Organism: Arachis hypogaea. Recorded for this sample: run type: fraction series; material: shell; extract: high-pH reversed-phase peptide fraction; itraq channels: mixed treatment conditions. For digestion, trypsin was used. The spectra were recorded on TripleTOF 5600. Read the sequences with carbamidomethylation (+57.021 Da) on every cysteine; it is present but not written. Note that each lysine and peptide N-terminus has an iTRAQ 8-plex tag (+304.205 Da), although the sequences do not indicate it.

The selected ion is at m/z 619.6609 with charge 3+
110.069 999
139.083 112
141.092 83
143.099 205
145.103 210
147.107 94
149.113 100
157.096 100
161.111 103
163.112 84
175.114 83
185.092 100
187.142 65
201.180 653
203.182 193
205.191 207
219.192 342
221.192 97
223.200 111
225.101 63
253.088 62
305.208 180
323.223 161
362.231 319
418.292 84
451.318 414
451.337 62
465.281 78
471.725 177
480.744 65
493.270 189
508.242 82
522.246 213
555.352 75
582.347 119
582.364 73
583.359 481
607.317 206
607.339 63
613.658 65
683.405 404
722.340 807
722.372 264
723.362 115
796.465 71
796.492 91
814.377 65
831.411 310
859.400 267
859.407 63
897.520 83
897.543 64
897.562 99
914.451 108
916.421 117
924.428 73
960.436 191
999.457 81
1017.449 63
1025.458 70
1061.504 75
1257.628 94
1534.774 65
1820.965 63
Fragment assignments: {"110.069": "imm. H", "362.231": "b1", "451.318": "y1", "465.281": "a2", "471.725": "b6-18(2+)", "493.270": "b2", "522.246": "b7-18(2+)", "582.364": "y2", "607.317": "b3", "613.658": "precursor-18(3+)", "683.405": "y3", "722.340": "b4", "796.492": "y4", "831.411": "a5", "859.400": "b5", "897.543": "y5", "960.436": "b6", "1061.504": "b7", "1257.628": "b9-18"}
Candidate sequences: {"GMNDHTTITMK": "very high"}
Modified residues: only the fixed ones
Molecular formula: C64[13C]14H133N21[15N]2O24S2
Precursor error: -7.4 ppm
Matched intensity: 46%
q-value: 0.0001
Precursor neutral mass: 1855.961 Da